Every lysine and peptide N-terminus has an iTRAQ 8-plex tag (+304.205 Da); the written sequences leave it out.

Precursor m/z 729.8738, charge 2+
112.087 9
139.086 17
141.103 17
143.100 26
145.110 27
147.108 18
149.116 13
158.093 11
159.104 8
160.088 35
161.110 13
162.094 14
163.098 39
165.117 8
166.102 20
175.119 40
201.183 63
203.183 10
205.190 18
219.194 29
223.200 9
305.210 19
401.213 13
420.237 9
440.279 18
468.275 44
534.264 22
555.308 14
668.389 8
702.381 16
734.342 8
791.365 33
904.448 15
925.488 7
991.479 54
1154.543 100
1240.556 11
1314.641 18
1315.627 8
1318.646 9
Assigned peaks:
175.119	y1
534.264	y5
734.342	y7
791.365	y8
904.448	y9
991.479	y10
468.275	b1
555.308	b2
668.389	b3
925.488	b6
158.093	y1-NH3
440.279	a1
112.087	R-NH3 immonium
305.210	whole tag
Plausible peptides:
* YSLGAEQSSGR, 99%
Monoisotopic mass: 1457.7417 Da; Precursor error: -5.9 ppm; Explained intensity: 35%; Backbone bonds with an ion: 6 of 10; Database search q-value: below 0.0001; Observed mass: 1457.733 Da

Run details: Sample species: Acanthochromis polyacanthus. Experimental condition: material: whole brain; time: juvenile, 5 weeks old; extract: protein, tryptic peptides, SCX fractionated; mixed channels: control and elevated CO2 (short-term, long-term, inter-generational) for sensitive and tolerant parental phenotypes. Digestion enzyme: trypsin. Instrument = Q Exactive HF.